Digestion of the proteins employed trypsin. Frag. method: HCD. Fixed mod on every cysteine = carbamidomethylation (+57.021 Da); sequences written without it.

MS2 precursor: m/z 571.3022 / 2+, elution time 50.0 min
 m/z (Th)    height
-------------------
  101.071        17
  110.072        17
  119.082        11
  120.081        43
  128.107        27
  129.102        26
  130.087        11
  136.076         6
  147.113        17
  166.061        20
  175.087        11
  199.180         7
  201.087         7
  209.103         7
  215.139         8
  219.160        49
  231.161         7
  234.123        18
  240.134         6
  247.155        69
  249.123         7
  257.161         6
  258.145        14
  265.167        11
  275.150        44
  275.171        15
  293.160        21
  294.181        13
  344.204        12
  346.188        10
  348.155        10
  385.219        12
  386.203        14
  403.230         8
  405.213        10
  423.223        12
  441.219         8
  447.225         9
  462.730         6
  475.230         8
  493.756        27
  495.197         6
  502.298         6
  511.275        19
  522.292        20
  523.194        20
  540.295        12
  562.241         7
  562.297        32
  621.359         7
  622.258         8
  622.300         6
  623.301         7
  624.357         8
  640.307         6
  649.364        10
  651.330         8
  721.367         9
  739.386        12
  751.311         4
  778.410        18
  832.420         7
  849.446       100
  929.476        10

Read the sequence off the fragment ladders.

The precursor has m/z 571.3022 and charge 2+, which gives a neutral mass of 1140.590 Da.

From a start of water plus a proton (19.018), the y ions read from the C-terminal end:
y1 147.113: +128.095 = K
y2 275.171: +128.058 = Q
y3 403.230: +128.059 = Q
y4 502.298: +99.068 = V
y5 649.364: +147.066 = F
y6 778.410: +129.046 = E
y7 849.446: +71.036 = A
From: last y ion; to: whole peptide (MH+); difference: 292.15 = residues not identified by this step

The b ladder begins at 1.007 (a proton) and is read from the N-terminus:
b? 293.160: +292.153 = residues not identified by this step
b? 640.307: +347.147 = residues not identified by this step

These steps get as far as [gap 292.153]AEFVQQK, leaving the gaps open.

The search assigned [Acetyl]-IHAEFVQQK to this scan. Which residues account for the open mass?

292.153 Da is [Acetyl]-IH, whose residues add up to 292.154.
Total: 1140.593 Da calculated, 1140.590 Da from the precursor.

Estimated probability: 99%
What each peak is:
m/z 147.11: y(1) +K
m/z 275.17: y(2) +Q
m/z 403.23: y(3) +Q
m/z 502.30: y(4) +V
m/z 649.36: y(5) +F
m/z 778.41: y(6) +E
m/z 849.45: y(7) +A
m/z 493.76: y(8)^2 +H
m/z 293.16: b(2) +[Acetyl]-IH
m/z 640.31: b(5) +AEF
m/z 129.10: y(1)-H2O
m/z 130.09: y(1)-NH3
m/z 257.16: y(2)-H2O
m/z 258.15: y(2)-NH3
m/z 385.22: y(3)-H2O
m/z 386.20: y(3)-NH3
m/z 832.42: y(7)-NH3
m/z 275.15: b(2)-H2O
m/z 346.19: b(3)-H2O
m/z 475.23: b(4)-H2O
m/z 622.30: b(5)-H2O
m/z 721.37: b(6)-H2O
m/z 128.11: a(1)
m/z 265.17: a(2)
m/z 562.30: p-H2O^2
m/z 201.09: AE internal
m/z 209.10: HA internal
m/z 348.16: AEF internal
m/z 447.23: AEFV internal
m/z 101.07: imm. Q
m/z 110.07: imm. H
m/z 120.08: imm. F